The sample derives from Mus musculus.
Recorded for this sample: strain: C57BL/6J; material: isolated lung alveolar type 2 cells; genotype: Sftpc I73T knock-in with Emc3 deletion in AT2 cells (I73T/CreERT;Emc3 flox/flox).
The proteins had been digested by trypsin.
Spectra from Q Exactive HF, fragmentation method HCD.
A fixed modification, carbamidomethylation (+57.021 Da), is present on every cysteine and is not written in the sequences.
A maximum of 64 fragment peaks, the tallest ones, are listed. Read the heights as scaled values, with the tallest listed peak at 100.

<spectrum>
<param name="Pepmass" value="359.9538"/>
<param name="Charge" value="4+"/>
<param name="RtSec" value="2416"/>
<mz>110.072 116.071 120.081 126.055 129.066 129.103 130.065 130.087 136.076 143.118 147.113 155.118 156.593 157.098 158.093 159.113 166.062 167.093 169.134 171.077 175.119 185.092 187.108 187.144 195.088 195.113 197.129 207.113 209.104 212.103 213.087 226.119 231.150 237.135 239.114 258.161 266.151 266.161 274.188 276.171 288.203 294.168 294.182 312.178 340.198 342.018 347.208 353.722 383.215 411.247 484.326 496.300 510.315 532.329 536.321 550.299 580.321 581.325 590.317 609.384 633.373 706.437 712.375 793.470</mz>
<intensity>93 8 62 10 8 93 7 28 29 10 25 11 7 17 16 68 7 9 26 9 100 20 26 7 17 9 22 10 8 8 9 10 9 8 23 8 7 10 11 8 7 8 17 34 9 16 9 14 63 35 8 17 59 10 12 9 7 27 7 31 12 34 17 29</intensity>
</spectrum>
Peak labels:
m/z 147.113: y1 +K
m/z 294.182: y2 +F
m/z 536.321: y4 +NK
m/z 633.373: y5 +P
m/z 276.171: b2 +KF
m/z 347.208: b3 +A
m/z 129.103: y1-H2O
m/z 130.087: y1-NH3
m/z 258.161: b2-H2O
m/z 120.081: immonium F
Matches:
1) KFAELQSPNKFK (very strong)
PTMs: none; Chemical formula: C67H105N17O18; Matched intensity: 20%; Protein's organism: Mus musculus; Order not fixed by the main ion series: K1-F2, E4-S7, N9-K10